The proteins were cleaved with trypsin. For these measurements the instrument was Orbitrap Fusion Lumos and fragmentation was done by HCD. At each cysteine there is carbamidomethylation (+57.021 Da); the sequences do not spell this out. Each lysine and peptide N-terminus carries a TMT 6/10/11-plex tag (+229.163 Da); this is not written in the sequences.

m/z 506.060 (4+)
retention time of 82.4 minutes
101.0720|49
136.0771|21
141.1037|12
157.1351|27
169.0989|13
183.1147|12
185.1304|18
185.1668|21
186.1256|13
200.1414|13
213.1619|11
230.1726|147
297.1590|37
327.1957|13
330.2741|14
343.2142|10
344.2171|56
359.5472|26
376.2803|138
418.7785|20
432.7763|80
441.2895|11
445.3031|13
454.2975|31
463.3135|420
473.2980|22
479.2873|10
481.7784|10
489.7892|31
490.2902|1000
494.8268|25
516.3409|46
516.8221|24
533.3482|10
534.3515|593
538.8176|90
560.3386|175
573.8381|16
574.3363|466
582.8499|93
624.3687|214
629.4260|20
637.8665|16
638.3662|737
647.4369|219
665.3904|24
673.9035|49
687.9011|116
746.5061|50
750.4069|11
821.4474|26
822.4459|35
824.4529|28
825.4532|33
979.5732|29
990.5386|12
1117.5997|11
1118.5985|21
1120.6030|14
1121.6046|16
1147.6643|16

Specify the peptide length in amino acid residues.
12 residues in total.

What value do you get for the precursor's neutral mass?
The neutral mass is 2020.211 Da, from (m/z − 1.00728) × 4.

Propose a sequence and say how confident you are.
{"NYKDPAQVLASK": "99%"}

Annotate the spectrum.
- 101.0720: Q immonium
- 136.0771: Y immonium
- 141.1037: PA-CO internal
- 157.1351: LA-CO internal
- 169.0989: PA internal
- 185.1304: LA internal
- 185.1668: VL-CO internal
- 213.1619: VL internal
- 230.1726: whole tag
- 297.1590: PAQ internal
- 344.2171: b1
- 376.2803: y1
- 432.7763: b3++
- 445.3031: y2-H2O
- 463.3135: y2
- 473.2980: KD internal
- 479.2873: a2
- 481.7784: b4-NH3++
- 490.2902: b4++
- 516.3409: y3-H2O
- 534.3515: y3
- 538.8176: b5++
- 574.3363: b6++
- 629.4260: y4-H2O
- 638.3662: b7++
- 647.4369: y4
- 687.9011: b8++
- 746.5061: y5
- 979.5732: b4
- 1147.6643: b6

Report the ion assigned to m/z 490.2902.
The identity of the m/z 490.2902 peak is b4++: the first 4 residues (NYKD), charge 2+.

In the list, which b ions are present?
b1, b3, b4, b5, b6, b7 and b8.